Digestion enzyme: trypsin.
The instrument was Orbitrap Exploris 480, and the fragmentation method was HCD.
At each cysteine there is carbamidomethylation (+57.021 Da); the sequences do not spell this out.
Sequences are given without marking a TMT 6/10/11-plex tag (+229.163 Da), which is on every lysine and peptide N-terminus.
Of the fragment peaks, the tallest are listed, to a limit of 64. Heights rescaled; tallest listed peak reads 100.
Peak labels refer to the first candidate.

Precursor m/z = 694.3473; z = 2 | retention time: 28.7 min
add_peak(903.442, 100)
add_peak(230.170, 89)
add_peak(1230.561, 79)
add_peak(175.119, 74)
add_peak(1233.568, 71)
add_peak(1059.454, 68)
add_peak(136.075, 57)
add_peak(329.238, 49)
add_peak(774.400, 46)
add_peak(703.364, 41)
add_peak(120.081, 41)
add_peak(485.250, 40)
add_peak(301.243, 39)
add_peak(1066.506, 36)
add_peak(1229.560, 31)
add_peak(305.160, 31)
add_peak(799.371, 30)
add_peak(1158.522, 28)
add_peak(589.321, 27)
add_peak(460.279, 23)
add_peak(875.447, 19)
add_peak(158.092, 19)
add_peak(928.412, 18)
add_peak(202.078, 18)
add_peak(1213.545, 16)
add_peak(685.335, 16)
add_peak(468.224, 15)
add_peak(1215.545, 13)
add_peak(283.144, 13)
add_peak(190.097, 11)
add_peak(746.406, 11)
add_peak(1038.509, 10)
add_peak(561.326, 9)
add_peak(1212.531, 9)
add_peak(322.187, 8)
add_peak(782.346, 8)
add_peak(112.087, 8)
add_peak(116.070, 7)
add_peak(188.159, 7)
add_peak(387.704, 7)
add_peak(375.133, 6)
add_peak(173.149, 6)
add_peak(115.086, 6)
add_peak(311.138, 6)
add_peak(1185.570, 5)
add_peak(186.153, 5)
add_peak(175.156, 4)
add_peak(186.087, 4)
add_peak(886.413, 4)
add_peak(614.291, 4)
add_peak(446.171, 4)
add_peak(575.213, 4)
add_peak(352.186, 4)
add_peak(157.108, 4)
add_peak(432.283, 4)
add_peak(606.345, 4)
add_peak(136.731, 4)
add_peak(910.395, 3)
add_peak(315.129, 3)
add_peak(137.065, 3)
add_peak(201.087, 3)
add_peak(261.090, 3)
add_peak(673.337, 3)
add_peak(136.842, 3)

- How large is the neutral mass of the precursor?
  1386.680 Da, found by subtracting 1.00728 from the m/z and multiplying the difference by 2.

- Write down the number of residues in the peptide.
  9 residues long.

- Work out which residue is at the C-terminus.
  Arginine (R)

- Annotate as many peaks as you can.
  175.119 [y1+ +R]; 322.187 [y2+ +F]; 485.250 [y3+ +Y]; 614.291 [y4+ +E]; 685.335 [y5+ +A]; 799.371 [y6+ +N]; 928.412 [y7+ +E]; 1059.454 [y8+ +M]; 329.238 [b1+ +V]; 460.279 [b2+ +M]; 589.321 [b3+ +E]; 703.364 [b4+ +N]; 774.400 [b5+ +A]; 903.442 [b6+ +E]; 1066.506 [b7+ +Y]; 157.108 [y1-H2O+]; 158.092 [y1-NH3+]; 305.160 [y2-NH3+]; 468.224 [y3-NH3+]; 782.346 [y6-NH3+]; 886.413 [b6-NH3+]; 301.243 [a1+]; 432.283 [a2+]; 561.326 [a3+]; 746.406 [a5+]; 875.447 [a6+]; 1038.509 [a7+]; 186.087 [int NA]; 201.087 [int AE]; 261.090 [int ME]; 283.144 [int YF-CO]; 311.138 [int YF]; 315.129 [int ENA]; 375.133 [int MEN]; 446.171 [int MENA]; 112.087 [imm(R-NH3)]; 120.081 [imm(F)]; 136.075 [imm(Y)]; 230.170 [whole tag]

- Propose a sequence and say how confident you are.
  VMENAEYFR
Chance of being right: 99%

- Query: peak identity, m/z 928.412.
  Ion y7+ is the peak at m/z 928.412: the last 7 residues (ENAEYFR), charge 1+.

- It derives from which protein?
  2-amino-3-ketobutyrate coenzyme A ligase (kbl, A0A0N1KTB3, Chryseobacterium indologenes), residues 302 to 310 (other genes whose proteins hold it: 1).

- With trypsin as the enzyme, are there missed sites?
  No missed sites.